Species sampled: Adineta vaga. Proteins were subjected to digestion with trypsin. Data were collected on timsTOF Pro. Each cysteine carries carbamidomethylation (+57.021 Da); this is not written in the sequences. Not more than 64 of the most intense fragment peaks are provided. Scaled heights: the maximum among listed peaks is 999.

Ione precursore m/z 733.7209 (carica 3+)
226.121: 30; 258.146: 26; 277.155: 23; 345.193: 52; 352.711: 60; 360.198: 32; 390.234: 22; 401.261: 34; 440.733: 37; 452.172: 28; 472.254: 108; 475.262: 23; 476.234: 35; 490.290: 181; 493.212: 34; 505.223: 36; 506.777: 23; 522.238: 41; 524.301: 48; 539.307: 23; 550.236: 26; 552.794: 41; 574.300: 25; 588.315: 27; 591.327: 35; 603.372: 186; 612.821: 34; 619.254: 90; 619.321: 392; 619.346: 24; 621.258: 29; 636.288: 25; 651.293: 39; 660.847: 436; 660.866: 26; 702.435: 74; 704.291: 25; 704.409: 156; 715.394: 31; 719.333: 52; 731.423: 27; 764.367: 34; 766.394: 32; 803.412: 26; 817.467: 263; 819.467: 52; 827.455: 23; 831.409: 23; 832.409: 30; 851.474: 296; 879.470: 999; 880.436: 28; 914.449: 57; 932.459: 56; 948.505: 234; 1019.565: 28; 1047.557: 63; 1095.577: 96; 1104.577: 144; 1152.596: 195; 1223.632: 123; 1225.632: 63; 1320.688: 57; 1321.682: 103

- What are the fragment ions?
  [(490.290, "y4"), (603.372, "y5"), (702.435, "y6"), (817.467, "y7"), (948.505, "y8"), (1095.577, "y9"), (1152.596, "y10"), (1223.632, "y11"), (1320.688, "y12"), (660.847, "y12++"), (472.254, "b4"), (619.321, "b5"), (879.470, "b7"), (1047.557, "b9"), (1104.577, "b10"), (552.794, "b10++"), (258.146, "y2-H2O"), (591.327, "a5"), (851.474, "a7"), (1019.565, "a9"), (493.212, "FMDV internal"), (619.254, "PAGFMD internal")]

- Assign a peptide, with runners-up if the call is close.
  {"VRTDFLFPAGFMDVITIEK": 0.99}

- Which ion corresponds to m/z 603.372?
  m/z: 603.372 | Ion: y5 | Description: the last 5 residues (ITIEK), charge 1+

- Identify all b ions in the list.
  b4, b5, b7, b9 and b10.